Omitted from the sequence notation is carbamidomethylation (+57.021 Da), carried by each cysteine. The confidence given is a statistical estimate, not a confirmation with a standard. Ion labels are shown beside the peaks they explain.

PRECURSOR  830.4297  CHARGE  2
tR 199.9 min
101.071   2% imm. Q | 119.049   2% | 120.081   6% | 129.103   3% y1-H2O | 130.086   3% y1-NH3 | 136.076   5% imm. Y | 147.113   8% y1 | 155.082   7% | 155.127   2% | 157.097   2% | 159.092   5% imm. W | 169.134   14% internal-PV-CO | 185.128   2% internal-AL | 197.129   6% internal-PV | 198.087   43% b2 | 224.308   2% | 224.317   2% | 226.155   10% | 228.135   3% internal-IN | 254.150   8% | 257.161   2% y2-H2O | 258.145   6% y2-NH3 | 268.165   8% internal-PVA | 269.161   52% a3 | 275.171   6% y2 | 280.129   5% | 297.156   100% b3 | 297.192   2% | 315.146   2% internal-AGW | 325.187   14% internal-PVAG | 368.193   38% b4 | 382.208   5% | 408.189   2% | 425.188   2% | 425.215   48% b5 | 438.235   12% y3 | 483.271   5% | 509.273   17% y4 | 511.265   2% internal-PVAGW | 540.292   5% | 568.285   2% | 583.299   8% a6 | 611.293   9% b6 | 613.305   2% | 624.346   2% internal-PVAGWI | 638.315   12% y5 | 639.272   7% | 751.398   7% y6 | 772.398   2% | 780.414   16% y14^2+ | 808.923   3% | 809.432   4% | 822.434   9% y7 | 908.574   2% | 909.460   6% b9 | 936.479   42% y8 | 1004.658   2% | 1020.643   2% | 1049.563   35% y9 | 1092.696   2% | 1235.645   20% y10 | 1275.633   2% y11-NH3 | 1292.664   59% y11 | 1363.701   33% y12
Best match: (+43.01)-GPVAGWINALEAYQK
Est. probability: 99%
Mods: carbamylation on the N-terminus | Calculated monoisotopic mass: 1658.8417 Da | Intensity explained: 87% | Backbone bonds with an ion: 14 of 14 | From protein: Cytosolic non-specific dipeptidase (CNDP2, Q96KP4) | Protein positions: 135-149 | Order not shown by the fragments: none

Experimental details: Source organism: Homo sapiens. Sample details: material: cells; strain: 143B.TK- and its rho0 derivative (mixed); method: SILAC labelling, Q Exactive; silac mix: rho0 cells versus parental 143B.TK- cells. enzyme=trypsin. Fragmentation method: HCD.